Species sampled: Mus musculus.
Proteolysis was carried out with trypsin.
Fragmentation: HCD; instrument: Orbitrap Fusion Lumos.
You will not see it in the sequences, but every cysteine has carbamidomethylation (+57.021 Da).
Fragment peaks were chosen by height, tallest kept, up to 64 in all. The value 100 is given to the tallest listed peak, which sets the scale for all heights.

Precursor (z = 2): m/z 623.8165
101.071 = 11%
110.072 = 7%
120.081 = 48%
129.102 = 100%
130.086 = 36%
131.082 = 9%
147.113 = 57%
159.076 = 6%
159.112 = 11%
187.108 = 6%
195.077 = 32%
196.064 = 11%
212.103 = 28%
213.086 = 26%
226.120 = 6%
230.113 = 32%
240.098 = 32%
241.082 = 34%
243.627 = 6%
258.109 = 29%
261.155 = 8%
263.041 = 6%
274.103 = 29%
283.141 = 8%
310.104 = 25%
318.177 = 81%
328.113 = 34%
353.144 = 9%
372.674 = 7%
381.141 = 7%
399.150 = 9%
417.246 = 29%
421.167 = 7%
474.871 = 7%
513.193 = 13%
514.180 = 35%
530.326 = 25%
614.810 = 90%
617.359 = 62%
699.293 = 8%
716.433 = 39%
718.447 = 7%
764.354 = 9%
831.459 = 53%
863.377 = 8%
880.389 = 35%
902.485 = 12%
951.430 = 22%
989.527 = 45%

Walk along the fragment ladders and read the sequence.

The precursor ion (m/z 623.8165, charge 2+) has a neutral mass of 1245.618 Da.

y fragments, read from the C-terminus, starting with one water and one proton (19.018):
y1 147.113: +128.095 = K
y2 261.155: +114.042 = N
y3 318.177: +57.022 = G
y4 417.246: +99.069 = V
y5 530.326: +113.080 = L/I
y6 617.359: +87.033 = S
y7 716.433: +99.074 = V
y8 831.459: +115.026 = D
y9 902.485: +71.026 = A
y10 989.527: +87.042 = S
Subtract the last y ion from the whole peptide (MH+): 257.10 = possibly A + W, or C(+57.02) + P, or E + Q

Putting the steps together: {257.10}SADVSLVGNK. This is not a full sequence. L is written for L/I.

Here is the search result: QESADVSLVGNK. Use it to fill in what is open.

QE accounts for the 257.10 gap (calc. 257.101).
Whole peptide: calculated 1245.620 Da, measured 1245.618.

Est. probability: 0.99
Ion assignments: a1 101.071; y1-H2O 129.102; y1-NH3 130.086; int SA-CO 131.082; y1 147.113; int SA 159.076; int VS-CO 159.112; int VS 187.108; a2 230.113; b2-H2O 240.098; b2-NH3 241.082; b2 258.109; y2 261.155; int SAD 274.103; y3 318.177; b3-NH3 328.113; b4-NH3 399.150; y4 417.246; b5-H2O 513.193; b5-NH3 514.180; y5 530.326; parent-H2O++ 614.810; y6 617.359; b7-H2O 699.293; y7 716.433; y8 831.459; y9 902.485; y10 989.527